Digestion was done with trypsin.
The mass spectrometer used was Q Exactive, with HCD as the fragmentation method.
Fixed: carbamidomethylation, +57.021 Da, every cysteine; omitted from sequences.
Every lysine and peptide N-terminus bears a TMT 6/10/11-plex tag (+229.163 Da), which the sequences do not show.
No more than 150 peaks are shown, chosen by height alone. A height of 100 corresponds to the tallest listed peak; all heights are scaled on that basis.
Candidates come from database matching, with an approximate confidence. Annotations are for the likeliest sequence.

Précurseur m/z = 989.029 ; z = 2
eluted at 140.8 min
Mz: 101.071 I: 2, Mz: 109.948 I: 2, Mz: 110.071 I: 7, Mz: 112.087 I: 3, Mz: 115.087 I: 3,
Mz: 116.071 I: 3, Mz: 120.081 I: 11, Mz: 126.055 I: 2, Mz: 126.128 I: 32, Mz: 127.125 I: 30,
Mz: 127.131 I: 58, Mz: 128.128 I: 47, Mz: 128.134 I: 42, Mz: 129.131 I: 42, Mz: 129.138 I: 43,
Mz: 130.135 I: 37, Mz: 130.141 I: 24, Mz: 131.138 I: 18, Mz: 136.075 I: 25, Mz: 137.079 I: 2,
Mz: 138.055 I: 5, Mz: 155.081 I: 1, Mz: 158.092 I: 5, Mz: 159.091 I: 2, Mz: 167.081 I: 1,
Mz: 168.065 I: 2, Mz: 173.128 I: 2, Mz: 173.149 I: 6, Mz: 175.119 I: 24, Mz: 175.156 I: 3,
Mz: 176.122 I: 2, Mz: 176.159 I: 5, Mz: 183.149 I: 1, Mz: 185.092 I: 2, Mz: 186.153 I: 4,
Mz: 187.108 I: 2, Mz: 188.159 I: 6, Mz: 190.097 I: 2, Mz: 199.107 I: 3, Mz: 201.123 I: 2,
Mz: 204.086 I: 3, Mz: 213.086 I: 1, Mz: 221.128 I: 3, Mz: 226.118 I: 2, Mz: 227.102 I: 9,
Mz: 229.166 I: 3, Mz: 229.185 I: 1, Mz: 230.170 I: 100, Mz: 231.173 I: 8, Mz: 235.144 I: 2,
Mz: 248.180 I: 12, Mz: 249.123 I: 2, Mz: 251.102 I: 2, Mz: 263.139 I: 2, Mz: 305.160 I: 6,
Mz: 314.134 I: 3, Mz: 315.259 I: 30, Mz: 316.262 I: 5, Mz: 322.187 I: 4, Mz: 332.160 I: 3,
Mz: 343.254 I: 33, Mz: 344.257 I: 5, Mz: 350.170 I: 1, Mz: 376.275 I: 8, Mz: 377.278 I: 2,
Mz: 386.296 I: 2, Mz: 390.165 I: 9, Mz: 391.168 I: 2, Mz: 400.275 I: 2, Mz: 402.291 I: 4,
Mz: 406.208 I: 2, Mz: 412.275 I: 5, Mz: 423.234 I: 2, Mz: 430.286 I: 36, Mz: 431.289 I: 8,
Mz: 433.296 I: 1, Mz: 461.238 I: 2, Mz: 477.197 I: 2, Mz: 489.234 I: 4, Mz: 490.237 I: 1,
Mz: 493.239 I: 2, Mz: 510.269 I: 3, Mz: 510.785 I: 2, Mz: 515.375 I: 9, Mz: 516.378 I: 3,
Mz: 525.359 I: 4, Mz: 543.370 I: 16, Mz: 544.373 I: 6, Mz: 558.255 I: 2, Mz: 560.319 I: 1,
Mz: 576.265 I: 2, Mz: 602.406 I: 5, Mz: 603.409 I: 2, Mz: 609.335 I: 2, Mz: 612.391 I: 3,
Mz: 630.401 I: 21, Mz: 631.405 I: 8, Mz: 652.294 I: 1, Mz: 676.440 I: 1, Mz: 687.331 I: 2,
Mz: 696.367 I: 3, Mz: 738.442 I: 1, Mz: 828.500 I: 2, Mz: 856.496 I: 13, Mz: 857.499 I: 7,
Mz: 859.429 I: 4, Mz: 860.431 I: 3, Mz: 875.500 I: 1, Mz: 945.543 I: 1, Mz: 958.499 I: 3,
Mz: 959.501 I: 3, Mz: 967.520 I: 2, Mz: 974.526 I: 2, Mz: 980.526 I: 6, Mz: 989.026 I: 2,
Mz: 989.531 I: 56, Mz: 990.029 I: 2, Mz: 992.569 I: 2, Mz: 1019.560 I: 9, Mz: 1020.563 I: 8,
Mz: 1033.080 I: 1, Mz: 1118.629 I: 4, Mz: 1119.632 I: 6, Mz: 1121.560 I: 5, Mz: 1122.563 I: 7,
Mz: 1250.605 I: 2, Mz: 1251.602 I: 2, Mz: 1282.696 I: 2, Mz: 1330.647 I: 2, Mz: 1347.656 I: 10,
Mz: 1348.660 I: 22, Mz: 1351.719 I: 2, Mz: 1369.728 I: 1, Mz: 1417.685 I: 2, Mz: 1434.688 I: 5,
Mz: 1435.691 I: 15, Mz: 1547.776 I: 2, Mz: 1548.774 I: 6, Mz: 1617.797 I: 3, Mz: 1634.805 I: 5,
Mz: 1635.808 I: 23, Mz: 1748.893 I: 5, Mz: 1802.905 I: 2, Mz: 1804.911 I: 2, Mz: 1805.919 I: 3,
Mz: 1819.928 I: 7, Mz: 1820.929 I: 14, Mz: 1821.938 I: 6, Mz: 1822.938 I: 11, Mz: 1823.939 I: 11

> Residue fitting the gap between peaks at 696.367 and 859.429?
The gap equals 163.062 and corresponds to tyrosine (Y), which has a residue mass of 163.063.

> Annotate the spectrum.
cleaved tag (230.17), reporter ion (127.13), reporter ion (128.13), reporter ion (129.14), reporter ion (129.13), reporter ion (128.13), reporter ion (130.14), b2 (430.29), b1 (343.25), reporter ion (126.13), a1 (315.26), reporter ion (127.13), Y immonium (136.08), reporter ion (130.14), y1 (175.12), b4 (630.40), reporter ion (131.14), b3 (543.37), b6 (856.50), F immonium (120.08), y11 (1347.66), a3 (515.38), int(PE) (227.10), b7 (1019.56), int(PEY) (390.17), b7 iso1 (1020.56), cleaved tag iso1 (231.17), b2 iso1 (431.29), b4 iso1 (631.41), b6 iso1 (857.50), y9 iso1 (1122.56), b3 iso1 (544.37), y2-NH3 (305.16), b1 iso1 (344.26), a4 (602.41), y12 (1434.69), y9 (1121.56), a1 iso1 (316.26), y14 (1634.81), b2-H2O (412.28), y1-NH3 (158.09), y2 (322.19), a2 (402.29), b3-H2O (525.36), int(PEYV) (489.23), b8 (1118.63), y7 (859.43), y6 (696.37), int(TF-CO) (221.13), int(PE-CO) (199.11), b4-H2O (612.39), int(SPE) (314.13), y7 iso1 (860.43), y4 (510.27), a3 iso1 (516.38), int(VYS-H2O) (332.16), R-NH3 immonium (112.09), y8 iso1 (959.50), y8 (958.50), int(YV) (263.14), Y immonium iso1 (137.08), y3 (423.23), int(SP) (185.09), a4 iso1 (603.41), int(SPEY) (477.20), y3-NH3 (406.21), y4-NH3 (493.24), int(YV-CO) (235.14), y13 (1547.78), int(SV) (187.11), int(SL) (201.12), int(TF) (249.12), int(PEY) iso1 (391.17), y5 (609.34), int(SL-CO) (173.13), p(2+) (989.03), y1 iso1 (176.12), y10 (1250.61), y10 iso1 (1251.60), a6 (828.50), int(YS) (251.10), int(PEYV) iso1 (490.24), int(PEYVY) (652.29), int(SP-H2O) (167.08), int(VYS) (350.17)

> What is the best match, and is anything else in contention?
ISLSPEYVYSVSTFR (high)

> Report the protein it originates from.
Collagen alpha-3(VI) chain (Col6a3, E9PWQ3), residues 1378 to 1392.

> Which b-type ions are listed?
b1, b2, b3, b4, b6, b7 and b8.